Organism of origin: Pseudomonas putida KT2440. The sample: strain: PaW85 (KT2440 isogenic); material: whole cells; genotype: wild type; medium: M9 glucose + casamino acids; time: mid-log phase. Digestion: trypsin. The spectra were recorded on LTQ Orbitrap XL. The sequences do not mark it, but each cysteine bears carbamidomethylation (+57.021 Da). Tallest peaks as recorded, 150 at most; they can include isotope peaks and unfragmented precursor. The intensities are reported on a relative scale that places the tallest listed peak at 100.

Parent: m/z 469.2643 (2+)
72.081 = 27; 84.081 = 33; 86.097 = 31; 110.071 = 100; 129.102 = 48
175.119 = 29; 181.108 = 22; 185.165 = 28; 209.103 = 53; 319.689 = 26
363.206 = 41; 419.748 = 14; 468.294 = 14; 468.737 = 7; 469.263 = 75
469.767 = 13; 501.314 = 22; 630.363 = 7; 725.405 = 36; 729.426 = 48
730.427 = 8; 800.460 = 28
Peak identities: 175.119 is y1+, 630.363 is y5+, 729.426 is y6+, 800.460 is y7+, 209.103 is b2+, 181.108 is a2+, 469.263 is precursor++, 72.081 is imm. V, 86.097 is imm. L/I, 110.071 is imm. H, 469.767 is precursor++ iso1, 730.427 is y6+ iso1
Proposed peptide: HAVNIVER
Confidence: almost certain, 98%
PTMs: none | Share of listed intensity explained: 62% | Backbone bonds with an ion: 4 of 7 | Taxon: Pseudomonas putida | Observed mass: 936.514 Da | Residues the ladder does not order: N4-E7